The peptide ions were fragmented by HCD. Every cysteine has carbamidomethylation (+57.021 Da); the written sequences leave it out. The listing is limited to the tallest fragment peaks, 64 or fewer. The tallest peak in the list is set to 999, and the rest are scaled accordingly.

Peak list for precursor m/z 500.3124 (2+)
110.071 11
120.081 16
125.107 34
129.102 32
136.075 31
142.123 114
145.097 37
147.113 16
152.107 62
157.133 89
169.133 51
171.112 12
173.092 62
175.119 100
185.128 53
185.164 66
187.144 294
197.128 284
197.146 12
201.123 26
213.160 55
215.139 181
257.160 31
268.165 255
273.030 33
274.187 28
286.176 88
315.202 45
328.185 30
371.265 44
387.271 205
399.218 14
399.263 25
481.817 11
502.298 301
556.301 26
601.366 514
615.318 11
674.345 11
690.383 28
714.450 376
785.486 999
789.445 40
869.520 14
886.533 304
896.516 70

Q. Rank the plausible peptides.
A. LTALVDIVR - 0.99

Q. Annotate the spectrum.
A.
internal-TA-CO	145.097
internal-AL-CO	157.133
internal-TA	173.092
y_1	175.119
internal-AL	185.128
internal-LV-CO	185.164
a_2	187.144
b_2-H2O	197.128
internal-LV	213.160
b_2	215.139
y_2-NH3	257.160
b_3-H2O	268.165
y_2	274.187
b_3	286.176
internal-LVD	328.185
a_4	371.265
y_3	387.271
b_4	399.263
y_4	502.298
y_5	601.366
y_6	714.450
y_7	785.486
y_8	886.533

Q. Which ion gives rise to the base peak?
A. At m/z 785.486 the ion is y_7, which denotes the last 7 residues (ALVDIVR), charge 1+.

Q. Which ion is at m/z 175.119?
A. The ion y_1 gives the peak at m/z 175.119; it corresponds to the last residue (R), charge 1+.

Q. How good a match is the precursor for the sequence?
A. Against the calculated m/z of 500.3135, the error is -2.2 ppm.

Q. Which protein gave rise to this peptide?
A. Fatty acid desaturase 3 (FADS3, Q9Y5Q0), residues 421 to 429.